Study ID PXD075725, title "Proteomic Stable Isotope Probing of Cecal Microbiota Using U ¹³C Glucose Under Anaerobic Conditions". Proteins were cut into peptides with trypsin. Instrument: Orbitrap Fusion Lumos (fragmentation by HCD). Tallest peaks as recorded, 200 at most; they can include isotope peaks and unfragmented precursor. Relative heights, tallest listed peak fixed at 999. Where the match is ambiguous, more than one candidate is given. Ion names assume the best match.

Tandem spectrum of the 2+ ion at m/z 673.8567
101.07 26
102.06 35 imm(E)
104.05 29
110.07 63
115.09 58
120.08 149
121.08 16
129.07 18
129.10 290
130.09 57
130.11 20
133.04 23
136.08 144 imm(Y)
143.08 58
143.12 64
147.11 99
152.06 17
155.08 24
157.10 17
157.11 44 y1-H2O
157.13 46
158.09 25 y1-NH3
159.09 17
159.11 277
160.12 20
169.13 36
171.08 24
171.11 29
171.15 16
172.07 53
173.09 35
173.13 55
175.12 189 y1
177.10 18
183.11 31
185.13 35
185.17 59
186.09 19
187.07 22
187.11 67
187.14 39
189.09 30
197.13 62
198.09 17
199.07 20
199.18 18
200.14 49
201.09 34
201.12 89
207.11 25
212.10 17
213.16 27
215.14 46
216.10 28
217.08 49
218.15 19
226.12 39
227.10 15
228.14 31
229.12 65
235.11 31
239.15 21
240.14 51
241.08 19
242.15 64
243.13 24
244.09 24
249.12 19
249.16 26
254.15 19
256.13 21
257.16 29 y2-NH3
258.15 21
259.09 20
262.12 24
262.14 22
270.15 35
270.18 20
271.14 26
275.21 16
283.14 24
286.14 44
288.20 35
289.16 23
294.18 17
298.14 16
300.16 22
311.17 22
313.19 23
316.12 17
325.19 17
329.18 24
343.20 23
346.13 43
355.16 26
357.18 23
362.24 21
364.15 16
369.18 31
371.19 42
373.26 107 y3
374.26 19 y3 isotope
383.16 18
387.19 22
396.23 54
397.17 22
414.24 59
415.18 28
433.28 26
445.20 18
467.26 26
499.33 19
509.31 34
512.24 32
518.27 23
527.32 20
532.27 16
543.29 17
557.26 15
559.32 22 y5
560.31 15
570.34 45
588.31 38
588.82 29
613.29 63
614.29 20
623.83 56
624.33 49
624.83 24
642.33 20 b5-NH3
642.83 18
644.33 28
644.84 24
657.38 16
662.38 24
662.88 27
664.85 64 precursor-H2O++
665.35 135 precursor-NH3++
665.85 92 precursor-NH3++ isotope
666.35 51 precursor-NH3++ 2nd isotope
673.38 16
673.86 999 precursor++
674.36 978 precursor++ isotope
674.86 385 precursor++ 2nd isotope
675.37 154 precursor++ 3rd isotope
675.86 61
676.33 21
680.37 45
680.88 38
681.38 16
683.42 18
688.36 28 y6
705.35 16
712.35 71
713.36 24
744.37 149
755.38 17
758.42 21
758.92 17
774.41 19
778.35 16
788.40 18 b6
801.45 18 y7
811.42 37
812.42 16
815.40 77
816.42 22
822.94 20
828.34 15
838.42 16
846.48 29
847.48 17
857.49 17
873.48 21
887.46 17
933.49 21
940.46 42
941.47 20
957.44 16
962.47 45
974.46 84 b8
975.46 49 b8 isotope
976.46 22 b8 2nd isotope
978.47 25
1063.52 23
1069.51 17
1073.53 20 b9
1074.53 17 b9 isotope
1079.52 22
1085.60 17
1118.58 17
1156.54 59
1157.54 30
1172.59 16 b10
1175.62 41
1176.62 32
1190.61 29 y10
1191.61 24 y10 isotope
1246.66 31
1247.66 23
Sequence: RPYELEADVVR
How sure: 90%
Modifications: none
Precursor mass error: -0.1 ppm
Share of listed intensity explained: 39%
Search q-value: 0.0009
Measured neutral mass: 1345.699 Da
Order not shown by the fragments: P2-E4, A7-D8